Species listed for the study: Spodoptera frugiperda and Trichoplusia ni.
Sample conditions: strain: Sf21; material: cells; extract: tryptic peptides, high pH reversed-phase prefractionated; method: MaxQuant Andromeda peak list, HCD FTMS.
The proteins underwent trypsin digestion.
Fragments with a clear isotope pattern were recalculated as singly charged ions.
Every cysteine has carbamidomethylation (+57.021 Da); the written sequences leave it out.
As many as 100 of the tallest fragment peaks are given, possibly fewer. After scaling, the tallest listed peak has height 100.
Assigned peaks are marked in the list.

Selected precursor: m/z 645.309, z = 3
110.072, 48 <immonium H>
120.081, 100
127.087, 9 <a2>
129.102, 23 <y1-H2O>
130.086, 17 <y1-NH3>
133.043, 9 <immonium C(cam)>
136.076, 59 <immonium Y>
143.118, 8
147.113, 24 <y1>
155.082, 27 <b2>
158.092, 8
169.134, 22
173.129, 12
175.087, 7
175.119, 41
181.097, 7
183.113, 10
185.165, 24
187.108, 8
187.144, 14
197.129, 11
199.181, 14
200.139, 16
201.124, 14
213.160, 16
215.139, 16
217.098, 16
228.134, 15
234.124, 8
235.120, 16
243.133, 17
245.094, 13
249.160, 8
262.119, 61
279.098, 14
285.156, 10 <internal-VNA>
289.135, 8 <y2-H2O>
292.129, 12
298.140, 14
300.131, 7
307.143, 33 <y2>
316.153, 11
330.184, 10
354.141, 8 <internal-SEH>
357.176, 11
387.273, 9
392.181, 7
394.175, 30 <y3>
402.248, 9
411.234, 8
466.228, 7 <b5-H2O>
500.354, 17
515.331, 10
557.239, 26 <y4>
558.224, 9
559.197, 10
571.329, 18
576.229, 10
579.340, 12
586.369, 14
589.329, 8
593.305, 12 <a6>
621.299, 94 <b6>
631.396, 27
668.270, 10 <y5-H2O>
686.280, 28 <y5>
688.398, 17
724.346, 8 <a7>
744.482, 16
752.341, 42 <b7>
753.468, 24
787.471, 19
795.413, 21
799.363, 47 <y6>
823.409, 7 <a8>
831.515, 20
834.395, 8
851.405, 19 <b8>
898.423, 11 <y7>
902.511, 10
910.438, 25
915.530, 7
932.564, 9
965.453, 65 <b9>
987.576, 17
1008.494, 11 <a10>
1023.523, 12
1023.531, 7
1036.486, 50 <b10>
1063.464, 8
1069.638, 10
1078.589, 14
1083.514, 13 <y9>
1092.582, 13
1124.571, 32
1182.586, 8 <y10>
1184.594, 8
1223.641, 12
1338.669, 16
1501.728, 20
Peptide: PGISEHMVNAVLEYSCK [secure]
Calculated mass: 1932.9074 Da | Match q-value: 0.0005